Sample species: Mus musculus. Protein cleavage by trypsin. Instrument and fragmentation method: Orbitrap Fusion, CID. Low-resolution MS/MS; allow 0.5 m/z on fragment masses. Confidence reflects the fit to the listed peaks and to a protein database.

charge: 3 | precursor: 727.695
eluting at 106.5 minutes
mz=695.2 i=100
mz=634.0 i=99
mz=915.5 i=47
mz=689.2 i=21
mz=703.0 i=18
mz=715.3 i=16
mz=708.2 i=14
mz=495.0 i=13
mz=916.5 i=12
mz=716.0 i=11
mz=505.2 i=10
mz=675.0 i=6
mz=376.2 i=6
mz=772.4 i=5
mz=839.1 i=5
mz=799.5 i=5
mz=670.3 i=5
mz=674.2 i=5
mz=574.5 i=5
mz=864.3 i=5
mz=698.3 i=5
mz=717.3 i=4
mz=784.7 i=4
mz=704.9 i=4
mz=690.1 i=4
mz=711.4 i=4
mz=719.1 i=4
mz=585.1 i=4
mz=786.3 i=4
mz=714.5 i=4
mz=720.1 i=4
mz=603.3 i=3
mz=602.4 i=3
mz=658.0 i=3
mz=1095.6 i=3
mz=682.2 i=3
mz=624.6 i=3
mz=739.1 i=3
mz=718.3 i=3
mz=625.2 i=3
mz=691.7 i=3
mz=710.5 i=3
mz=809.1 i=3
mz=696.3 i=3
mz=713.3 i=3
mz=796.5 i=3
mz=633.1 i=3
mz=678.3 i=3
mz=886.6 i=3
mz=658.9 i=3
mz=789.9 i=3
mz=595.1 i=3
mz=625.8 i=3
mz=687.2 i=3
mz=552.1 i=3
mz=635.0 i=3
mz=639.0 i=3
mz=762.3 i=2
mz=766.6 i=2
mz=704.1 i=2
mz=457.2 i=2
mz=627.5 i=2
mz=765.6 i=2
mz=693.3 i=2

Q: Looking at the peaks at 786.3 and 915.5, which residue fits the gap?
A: The two peaks differ by 129.2; this matches glutamate (E), residue mass 129.0.

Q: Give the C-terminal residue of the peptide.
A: It is lysine (K).

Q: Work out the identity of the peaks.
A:
376.2  y1
495.0  y6(2+)
505.2  y2
634.0  y8(2+)
689.2  y9-H2O(2+)
695.2  prec-H3PO4(3+)
715.3  b5
762.3  y4
786.3  b6
915.5  b7
916.5  b7+i

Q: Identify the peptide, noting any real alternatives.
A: (+229.16)-LISGDAEPT(+79.97)PEQEEK(+229.16) - confident

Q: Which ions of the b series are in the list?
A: b5, b6 and b7.

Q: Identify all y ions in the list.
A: y1, y2, y4, y6 and y8.

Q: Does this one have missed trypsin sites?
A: No missed cleavages.

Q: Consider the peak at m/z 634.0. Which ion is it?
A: For m/z 634.0, the assignment is y8(2+): the last 8 residues (PTPEQEEK), charge 2+.